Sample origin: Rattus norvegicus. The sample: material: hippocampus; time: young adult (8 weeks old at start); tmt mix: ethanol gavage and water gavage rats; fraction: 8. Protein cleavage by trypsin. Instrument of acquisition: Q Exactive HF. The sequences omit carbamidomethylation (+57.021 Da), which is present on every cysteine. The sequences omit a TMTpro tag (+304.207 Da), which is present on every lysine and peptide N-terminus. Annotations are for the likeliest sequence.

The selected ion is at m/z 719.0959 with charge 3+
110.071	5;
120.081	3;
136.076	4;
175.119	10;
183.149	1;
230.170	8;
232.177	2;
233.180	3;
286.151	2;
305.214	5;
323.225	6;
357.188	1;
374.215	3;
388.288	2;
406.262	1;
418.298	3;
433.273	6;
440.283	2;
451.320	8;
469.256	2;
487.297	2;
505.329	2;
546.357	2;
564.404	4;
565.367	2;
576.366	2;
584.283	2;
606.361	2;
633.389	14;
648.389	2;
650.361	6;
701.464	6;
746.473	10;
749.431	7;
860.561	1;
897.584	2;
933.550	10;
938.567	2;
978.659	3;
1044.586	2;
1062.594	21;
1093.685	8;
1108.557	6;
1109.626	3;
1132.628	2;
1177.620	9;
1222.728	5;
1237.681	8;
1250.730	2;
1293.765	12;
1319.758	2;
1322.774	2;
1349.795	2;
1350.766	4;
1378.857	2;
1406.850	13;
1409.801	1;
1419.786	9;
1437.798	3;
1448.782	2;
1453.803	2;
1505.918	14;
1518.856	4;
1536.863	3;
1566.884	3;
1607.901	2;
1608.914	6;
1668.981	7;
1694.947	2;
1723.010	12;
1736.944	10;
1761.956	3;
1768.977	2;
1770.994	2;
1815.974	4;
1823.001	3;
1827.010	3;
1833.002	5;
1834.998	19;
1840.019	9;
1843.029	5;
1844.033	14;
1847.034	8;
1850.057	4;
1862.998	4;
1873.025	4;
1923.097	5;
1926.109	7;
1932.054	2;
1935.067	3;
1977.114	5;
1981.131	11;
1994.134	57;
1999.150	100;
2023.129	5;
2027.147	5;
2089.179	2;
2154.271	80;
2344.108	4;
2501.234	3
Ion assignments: 175.119 -> y1 +R, 374.215 -> y3 +AQ, 487.297 -> y4 +L, 650.361 -> y5 +Y, 749.431 -> y6 +V, 933.550 -> y8 +AI, 1062.594 -> y9 +E, 1177.620 -> y10 +D, 1723.010 -> y12 +LK, 433.273 -> b1 +Q, 546.357 -> b2 +L, 978.659 -> b3 +K, 1093.685 -> b4 +D, 1222.728 -> b5 +E, 1293.765 -> b6 +A, 1406.850 -> b7 +I, 1505.918 -> b8 +V, 1668.981 -> b9 +Y, 286.151 -> y2-NH3, 357.188 -> y3-NH3, 1044.586 -> y9-H2O, 1378.857 -> a7, 136.076 -> imm(Y), 305.214 -> whole tag
Rank 1: QLKDEAIVYLAQR
Match probability: 99%
Mods: only the fixed ones
Elemental formula: C85[13C]14H165N21[15N]4O27
Theoretical neutral mass: 2154.2658 Da
Precursor error: +0.0 ppm
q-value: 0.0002
Protein's organism: Rattus norvegicus